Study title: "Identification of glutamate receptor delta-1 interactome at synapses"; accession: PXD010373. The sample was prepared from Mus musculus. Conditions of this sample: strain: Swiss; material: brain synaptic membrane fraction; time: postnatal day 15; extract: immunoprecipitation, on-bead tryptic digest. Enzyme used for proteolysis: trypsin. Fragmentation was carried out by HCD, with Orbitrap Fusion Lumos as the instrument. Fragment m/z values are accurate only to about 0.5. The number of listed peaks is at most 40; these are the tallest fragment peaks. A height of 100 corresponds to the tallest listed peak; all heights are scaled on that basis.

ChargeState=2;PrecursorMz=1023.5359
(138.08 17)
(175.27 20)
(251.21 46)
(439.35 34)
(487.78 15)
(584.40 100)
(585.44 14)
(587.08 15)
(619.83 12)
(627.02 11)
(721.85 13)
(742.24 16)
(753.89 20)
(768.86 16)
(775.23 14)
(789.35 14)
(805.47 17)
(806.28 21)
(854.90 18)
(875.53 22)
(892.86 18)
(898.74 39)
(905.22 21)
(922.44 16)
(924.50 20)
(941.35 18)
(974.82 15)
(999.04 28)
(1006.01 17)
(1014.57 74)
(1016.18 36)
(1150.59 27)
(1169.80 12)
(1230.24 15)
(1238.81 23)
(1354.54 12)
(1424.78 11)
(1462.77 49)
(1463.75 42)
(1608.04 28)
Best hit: HLSTPSSVSPEPQDPAKLR - secure, 99%
Monoisotopic mass: 2045.0542 Da
Precursor error: +1.5 ppm
From protein: Rho guanine nucleotide exchange factor 12 (Arhgef12, Q8R4H2)
Observed mass: 2045.057 Da
Residues the ladder does not order: H1-L2, P5-V8, P10-E11, P12-D14, P15-L18
Marked peaks: 175.27 y1; 584.40 y5; 924.50 y8; 1150.59 y10; 619.83 y11++; 1608.04 y15; 854.90 y16++; 898.74 y17++; 251.21 b2; 439.35 b4; 1462.77 b14; 1014.57 precursor-H2O++; 585.44 y5 isotope; 1463.75 b14 isotope